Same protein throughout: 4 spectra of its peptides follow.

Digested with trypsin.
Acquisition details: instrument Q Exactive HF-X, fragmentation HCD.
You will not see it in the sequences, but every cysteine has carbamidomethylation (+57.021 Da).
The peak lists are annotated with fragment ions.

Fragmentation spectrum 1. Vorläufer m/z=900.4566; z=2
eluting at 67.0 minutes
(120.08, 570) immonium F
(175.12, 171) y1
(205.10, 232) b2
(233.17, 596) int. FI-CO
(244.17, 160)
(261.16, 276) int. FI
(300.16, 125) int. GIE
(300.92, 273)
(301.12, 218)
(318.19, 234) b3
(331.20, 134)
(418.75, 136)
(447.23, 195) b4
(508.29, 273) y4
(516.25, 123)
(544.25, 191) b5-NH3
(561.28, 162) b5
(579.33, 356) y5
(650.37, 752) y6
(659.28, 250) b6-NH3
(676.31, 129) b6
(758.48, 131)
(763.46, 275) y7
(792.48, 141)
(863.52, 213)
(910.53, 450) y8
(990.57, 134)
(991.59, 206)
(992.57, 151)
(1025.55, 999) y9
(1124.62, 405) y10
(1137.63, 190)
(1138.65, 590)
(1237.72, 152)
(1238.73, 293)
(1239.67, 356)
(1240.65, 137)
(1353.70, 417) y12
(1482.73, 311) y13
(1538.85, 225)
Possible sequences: {"FGIENDVDFIAASFVR": "90%"}

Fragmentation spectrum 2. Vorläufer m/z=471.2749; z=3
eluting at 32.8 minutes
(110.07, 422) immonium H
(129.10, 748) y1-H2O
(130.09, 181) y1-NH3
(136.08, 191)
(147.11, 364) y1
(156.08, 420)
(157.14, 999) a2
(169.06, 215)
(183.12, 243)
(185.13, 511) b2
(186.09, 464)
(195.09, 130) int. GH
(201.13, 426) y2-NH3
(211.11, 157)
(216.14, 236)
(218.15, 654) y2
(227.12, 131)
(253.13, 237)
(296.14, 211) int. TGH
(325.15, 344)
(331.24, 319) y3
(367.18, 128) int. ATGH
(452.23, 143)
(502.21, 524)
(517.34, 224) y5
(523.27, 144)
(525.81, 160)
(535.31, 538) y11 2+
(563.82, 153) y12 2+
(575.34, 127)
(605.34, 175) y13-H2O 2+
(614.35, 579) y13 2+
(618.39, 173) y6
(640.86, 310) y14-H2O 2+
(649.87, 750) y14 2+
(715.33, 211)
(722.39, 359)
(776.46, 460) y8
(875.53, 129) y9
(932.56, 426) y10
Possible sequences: {"LATGHGVGTTSVIAK": "99%"}

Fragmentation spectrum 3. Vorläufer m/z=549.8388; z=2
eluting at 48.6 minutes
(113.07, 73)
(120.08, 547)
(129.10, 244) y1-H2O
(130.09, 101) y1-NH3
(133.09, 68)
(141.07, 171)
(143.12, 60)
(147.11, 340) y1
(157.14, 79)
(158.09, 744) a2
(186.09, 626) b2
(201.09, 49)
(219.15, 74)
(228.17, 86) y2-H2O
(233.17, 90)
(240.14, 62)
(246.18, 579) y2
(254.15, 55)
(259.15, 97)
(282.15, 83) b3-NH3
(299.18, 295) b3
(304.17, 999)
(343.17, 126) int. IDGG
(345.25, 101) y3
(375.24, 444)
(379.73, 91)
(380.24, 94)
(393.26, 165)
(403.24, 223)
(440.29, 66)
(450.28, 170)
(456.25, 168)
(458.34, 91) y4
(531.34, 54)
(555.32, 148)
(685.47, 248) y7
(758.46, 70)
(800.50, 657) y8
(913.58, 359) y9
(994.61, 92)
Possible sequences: {"NAIDGGILVVK": "99%"}

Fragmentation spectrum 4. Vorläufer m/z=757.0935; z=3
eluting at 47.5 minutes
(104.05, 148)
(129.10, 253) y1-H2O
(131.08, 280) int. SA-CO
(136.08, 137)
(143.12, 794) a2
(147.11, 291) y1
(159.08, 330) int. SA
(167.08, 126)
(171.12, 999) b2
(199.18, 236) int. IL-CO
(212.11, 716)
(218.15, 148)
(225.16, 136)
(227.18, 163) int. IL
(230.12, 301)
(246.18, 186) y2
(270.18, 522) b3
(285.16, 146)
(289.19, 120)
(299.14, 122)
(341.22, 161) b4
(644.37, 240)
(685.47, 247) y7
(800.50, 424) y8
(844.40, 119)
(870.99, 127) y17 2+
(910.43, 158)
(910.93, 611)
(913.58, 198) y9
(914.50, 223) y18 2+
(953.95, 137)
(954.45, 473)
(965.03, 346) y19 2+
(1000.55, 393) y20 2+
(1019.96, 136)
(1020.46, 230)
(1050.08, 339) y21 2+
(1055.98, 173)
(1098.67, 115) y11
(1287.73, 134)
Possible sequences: {"AVVATSAEEANKNAIDGGILVVK": "99%"}

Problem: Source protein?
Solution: Pyruvate kinase (pyk, A0A2R8A0K1, Carnobacterium divergens).

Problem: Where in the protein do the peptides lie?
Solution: FGIENDVDFIAASFVR (180-195), LATGHGVGTTSVIAK (476-490), AVVATSAEEANKNAIDGGILVVK (491-513), NAIDGGILVVK (503-513).

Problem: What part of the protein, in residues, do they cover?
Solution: 54 of 585 residues (9%).